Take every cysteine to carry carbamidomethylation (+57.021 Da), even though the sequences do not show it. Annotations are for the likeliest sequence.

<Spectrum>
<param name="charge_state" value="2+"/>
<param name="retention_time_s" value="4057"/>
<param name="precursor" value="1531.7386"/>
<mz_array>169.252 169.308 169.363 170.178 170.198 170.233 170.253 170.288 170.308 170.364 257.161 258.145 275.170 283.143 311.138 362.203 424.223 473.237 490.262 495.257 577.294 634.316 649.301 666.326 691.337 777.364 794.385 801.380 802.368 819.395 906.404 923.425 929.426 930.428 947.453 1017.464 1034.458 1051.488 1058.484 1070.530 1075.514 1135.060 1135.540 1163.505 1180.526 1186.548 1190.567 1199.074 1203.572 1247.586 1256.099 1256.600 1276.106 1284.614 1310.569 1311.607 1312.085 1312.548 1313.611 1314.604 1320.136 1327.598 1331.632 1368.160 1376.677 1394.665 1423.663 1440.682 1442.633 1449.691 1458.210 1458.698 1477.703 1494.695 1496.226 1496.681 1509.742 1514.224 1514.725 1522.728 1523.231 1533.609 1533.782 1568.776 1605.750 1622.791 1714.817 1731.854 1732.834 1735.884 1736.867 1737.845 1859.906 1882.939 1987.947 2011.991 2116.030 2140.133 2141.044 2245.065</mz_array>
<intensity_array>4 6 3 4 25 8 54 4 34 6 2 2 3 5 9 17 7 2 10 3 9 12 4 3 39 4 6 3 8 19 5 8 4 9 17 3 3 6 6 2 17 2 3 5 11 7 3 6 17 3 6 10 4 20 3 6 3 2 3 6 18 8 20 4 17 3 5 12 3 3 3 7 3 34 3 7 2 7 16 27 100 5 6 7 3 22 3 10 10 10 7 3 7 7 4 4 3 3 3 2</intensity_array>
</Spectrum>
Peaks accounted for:
275.170	y2 +QK
362.203	y3 +S
490.262	y4 +Q
577.294	y5 +S
634.316	y6 +G
691.337	y7 +G
819.395	y8 +Q
947.453	y9 +Q
1075.514	y10 +Q
1203.572	y11 +Q
1331.632	y12 +Q
1494.695	y13 +Y
1622.791	y14 +K
1735.884	y15 +L
1882.939	y16 +F
2011.991	y17 +E
1070.530	y18(2+) +Q
1135.060	y19(2+) +E
1199.074	y20(2+) +Q
1256.099	y21(2+) +N
1284.614	y22(2+) +G
1320.136	y23(2+) +A
1376.677	y24(2+) +L
1458.210	y25(2+) +Y
311.138	b2 +FY
424.223	b3 +L
495.257	b4 +A
666.326	b6 +GN
794.385	b7 +Q
923.425	b8 +E
1051.488	b9 +Q
1180.526	b10 +E
1327.598	b11 +F
1440.682	b12 +L
1568.776	b13 +K
1731.854	b14 +Y
1859.906	b15 +Q
1987.947	b16 +Q
2116.030	b17 +Q
1394.665	b24(2+)
1458.698	b25(2+) +Q
257.161	y2-H2O
258.145	y2-NH3
473.237	y4-NH3
801.380	y8-H2O
802.368	y8-NH3
930.428	y9-NH3
1058.484	y10-NH3
1313.611	y12-H2O
1314.604	y12-NH3
1605.750	y14-NH3
1190.567	y20-NH3(2+)
1247.586	y21-NH3(2+)
1276.106	y22-NH3(2+)
1311.607	y23-NH3(2+)
1368.160	y24-NH3(2+)
649.301	b6-NH3
777.364	b7-NH3
906.404	b8-NH3
1034.458	b9-NH3
1163.505	b10-NH3
1310.569	b11-NH3
1423.663	b12-NH3
1714.817	b14-NH3
1449.691	b25-H2O(2+)
283.143	a2
1522.728	parent-H2O(2+)
1523.231	parent-NH3(2+)
1256.600	y21(2+)+i
Leading candidate: FYLAGNQEQEFLKYQQQQQGGSQSQK
Conf.: very strong, 99%
Monoisotopic mass: 3061.4530 Da
Share of listed intensity explained: 73%
Measured neutral mass: 3061.463 Da

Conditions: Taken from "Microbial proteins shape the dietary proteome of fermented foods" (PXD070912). Sample details: material: tempeh; extract: SDS lysate, S-Trap tryptic peptides. Proteins were cut into peptides with trypsin. The fragmentation method was HCD, and the measurements were made on Orbitrap Exploris 480.